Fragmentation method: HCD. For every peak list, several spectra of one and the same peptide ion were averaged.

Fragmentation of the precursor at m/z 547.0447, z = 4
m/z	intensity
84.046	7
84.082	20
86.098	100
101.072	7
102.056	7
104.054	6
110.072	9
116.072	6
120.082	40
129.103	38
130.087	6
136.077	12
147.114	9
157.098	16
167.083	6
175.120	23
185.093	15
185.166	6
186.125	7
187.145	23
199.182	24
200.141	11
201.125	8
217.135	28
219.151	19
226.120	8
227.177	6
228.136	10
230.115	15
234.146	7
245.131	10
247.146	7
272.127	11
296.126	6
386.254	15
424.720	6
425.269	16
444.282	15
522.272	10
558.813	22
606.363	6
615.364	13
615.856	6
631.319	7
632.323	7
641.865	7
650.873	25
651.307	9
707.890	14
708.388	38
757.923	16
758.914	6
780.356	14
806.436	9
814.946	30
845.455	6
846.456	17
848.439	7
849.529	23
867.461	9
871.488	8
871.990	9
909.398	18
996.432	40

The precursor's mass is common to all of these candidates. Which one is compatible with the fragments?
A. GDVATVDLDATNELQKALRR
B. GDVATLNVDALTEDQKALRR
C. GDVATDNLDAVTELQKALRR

(B)

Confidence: confident
Identified fragments: immonium E-H2O 84.046; immonium K-NH3 84.082; immonium L/I 86.098; immonium Q 101.072; immonium E 102.056; y1+ 175.120; b3+ 272.127; y6++ 386.254; y9++ 558.813; y11-H2O++ 641.865; y11++ 650.873; y12++ 708.388; y13++ 757.923; y14-NH3++ 806.436; y14++ 814.946; y15++ 871.488; y15++ M+1 871.990